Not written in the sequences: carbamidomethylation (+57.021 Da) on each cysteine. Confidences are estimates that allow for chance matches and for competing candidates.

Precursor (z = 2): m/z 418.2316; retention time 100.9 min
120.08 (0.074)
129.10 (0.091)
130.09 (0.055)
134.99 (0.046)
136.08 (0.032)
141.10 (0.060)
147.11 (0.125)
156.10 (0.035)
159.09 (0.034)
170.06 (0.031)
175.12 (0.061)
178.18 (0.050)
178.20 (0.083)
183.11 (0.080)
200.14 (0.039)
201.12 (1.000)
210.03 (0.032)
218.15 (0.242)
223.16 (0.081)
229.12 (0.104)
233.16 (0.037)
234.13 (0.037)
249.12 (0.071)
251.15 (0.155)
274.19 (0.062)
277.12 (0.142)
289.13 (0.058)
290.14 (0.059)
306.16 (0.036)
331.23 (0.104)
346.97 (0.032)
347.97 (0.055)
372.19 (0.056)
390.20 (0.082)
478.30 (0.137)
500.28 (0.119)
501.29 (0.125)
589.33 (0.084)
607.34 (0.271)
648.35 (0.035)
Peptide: DLEFLAK 0.99
Modifications: none
Molecular formula: C39H62N8O12
Calculated monoisotopic mass: 834.4487 Da
Precursor error: -0.1 ppm
Species: Homo sapiens
Measured neutral mass: 834.449 Da
Peptide ends: one end was not made by the enzyme
Fragment assignments: 201.12 (a2), 607.34 (y5), 218.15 (y2), 277.12 (int EF), 478.30 (y4), 147.11 (y1), 229.12 (b2), 331.23 (y3), 129.10 (y1-18), 589.33 (y5-18), 390.20 (int LEF), 120.08 (imm F), 249.12 (int EF-28), 372.19 (int LEF-18), 130.09 (y1-17), 200.14 (y2-18)

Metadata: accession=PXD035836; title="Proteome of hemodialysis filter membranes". Organism(s): Homo sapiens. Dialyzers rinsed with saline, adsorbed proteins eluted with chaotropic buffer; SP3 digestion with trypsin/LysC, peptide desalting; nanoLC C18 reversed phase, label-free DDA on Orbitrap Fusion Lumos or Orbitrap Exploris 480 with FAIMS (-40/-60 V), technical duplicates. Sample details: material: hemodialysis membrane eluate; clinical group: end stage renal disease; treatment: hemodialysis; extract: chaotropic buffer elution; method: Orbitrap Fusion Lumos. Protease for the digest: trypsin. Precursor fragmentation: HCD.